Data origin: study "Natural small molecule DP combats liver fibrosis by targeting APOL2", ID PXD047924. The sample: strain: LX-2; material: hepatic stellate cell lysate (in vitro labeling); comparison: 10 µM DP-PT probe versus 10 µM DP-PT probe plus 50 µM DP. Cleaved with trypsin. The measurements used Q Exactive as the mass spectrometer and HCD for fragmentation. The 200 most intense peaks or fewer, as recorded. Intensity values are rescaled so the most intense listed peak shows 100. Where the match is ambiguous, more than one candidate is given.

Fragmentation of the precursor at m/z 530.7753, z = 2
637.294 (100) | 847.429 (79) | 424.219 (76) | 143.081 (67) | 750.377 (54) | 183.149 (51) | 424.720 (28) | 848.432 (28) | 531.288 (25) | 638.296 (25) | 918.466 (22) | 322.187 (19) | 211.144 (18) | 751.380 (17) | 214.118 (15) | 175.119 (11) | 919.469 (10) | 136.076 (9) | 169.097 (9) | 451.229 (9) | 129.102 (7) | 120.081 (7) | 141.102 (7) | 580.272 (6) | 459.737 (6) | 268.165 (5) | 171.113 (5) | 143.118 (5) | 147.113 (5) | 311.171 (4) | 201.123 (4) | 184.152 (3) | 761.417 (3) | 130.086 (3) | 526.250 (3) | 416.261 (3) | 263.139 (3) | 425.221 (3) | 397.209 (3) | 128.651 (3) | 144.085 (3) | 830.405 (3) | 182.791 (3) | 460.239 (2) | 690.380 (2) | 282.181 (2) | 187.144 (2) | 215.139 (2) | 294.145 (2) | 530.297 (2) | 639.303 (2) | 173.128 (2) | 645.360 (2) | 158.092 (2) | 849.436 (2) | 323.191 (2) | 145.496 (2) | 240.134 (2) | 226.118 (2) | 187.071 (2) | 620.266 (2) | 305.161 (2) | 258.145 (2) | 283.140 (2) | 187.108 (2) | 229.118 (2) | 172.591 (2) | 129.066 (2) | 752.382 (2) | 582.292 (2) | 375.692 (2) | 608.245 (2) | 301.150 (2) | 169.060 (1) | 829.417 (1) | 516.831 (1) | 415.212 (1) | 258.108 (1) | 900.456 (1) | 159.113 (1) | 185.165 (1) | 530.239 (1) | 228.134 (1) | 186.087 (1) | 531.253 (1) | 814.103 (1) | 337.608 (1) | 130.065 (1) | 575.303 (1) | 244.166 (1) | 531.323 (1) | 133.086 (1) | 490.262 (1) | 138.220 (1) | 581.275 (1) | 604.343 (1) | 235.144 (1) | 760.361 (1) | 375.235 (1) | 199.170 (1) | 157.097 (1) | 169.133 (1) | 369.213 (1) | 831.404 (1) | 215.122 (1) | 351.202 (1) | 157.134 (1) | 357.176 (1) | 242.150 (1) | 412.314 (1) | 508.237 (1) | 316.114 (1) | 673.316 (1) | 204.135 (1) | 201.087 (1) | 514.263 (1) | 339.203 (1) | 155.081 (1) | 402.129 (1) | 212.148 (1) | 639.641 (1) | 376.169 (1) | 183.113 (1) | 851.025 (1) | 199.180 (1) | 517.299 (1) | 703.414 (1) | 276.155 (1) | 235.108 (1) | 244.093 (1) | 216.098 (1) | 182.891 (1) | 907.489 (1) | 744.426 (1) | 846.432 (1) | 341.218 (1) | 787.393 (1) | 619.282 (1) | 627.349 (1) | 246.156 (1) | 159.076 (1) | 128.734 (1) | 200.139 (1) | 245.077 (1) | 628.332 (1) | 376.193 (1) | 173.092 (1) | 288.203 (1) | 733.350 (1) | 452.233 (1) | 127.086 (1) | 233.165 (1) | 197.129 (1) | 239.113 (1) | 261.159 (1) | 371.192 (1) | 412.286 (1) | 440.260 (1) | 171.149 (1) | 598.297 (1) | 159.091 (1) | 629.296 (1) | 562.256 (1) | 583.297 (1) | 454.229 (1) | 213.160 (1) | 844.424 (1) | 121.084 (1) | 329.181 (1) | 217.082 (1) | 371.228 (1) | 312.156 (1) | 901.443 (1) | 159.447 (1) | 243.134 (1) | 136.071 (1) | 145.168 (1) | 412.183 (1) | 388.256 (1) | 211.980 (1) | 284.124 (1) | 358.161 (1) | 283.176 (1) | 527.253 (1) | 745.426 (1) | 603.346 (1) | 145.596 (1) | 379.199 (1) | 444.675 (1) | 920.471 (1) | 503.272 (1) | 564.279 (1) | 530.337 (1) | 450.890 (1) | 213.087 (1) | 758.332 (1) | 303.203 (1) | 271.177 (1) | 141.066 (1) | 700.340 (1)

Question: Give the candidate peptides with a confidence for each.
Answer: (carb)-VAPLGEEFR
How sure: 85%
Next best: -

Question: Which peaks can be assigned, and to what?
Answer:
120.081,imm. F
121.084,imm. F isotope
141.102,internal AP-28
143.081,b(1)
143.118,internal LG-28
144.085,b(1) isotope
158.092,y(1)-17
159.076,internal GE-28
169.060,internal GE-18
169.097,internal AP
171.113,internal LG
175.119,y(1)
183.149,internal PL-28
184.152,internal PL-28 isotope
187.071,internal GE
211.144,internal PL
212.148,internal PL isotope
214.118,b(2)
215.122,b(2) isotope
268.165,internal PLG
282.181,internal APL
283.176,a(3)
305.161,y(2)-17
311.171,b(3)
316.114,internal GEE
322.187,y(2)
323.191,y(2) isotope
339.203,internal APLG
375.692,y(6)^2
376.193,y(6)^2 isotope
397.209,internal PLGE
415.212,y(7)-18^2
424.219,y(7)^2
424.720,y(7)^2 isotope
425.221,y(7)^2 2nd isotope
451.229,y(3)
452.233,y(3) isotope
459.737,y(8)^2
460.239,y(8)^2 isotope
526.250,internal PLGEE
527.253,internal PLGEE isotope
562.256,y(4)-18
580.272,y(4)
581.275,y(4) isotope
619.282,y(5)-18
620.266,y(5)-17
637.294,y(5)
638.296,y(5) isotope
639.303,y(5) 2nd isotope
673.316,internal PLGEEF
733.350,y(6)-17
750.377,y(6)
751.380,y(6) isotope
752.382,y(6) 2nd isotope
829.417,y(7)-18
830.405,y(7)-17
831.404,y(7)-17 isotope
847.429,y(7)
848.432,y(7) isotope
849.436,y(7) 2nd isotope
900.456,y(8)-18
901.443,y(8)-17
918.466,y(8)
919.469,y(8) isotope
920.471,y(8) 2nd isotope